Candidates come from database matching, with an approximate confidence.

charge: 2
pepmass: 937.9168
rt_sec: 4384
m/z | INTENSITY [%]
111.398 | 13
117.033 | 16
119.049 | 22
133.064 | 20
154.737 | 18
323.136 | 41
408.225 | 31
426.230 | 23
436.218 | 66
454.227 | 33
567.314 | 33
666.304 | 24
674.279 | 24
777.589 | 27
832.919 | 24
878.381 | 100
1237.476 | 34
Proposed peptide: [-17.0265]-QAASLLADEDPDETSSSR
How sure: good, 90%
PTMs: cyclisation to pyroglutamate on the N-terminus
Chemical formula: C75H119N21O35
Monoisotopic mass: 1873.8177 Da
Error: +0.7 ppm
Intensity explained: 64%
Cleavages seen: 6 of 17
Observed mass: 1873.819 Da
Assigned peaks: 436.218 = y4; 666.304 = y6; 878.381 = y8; 1237.476 = y11; 454.227 = b5; 567.314 = b6; 323.136 = b4-H2O; 426.230 = a5

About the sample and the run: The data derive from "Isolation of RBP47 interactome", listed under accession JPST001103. The sample was taken from Arabidopsis thaliana. Conditions of this sample: material: leaf; extract: anti-GFP immunoprecipitate, on-bead tryptic digest. For digestion, trypsin was used. Source instrument: LTQ Orbitrap.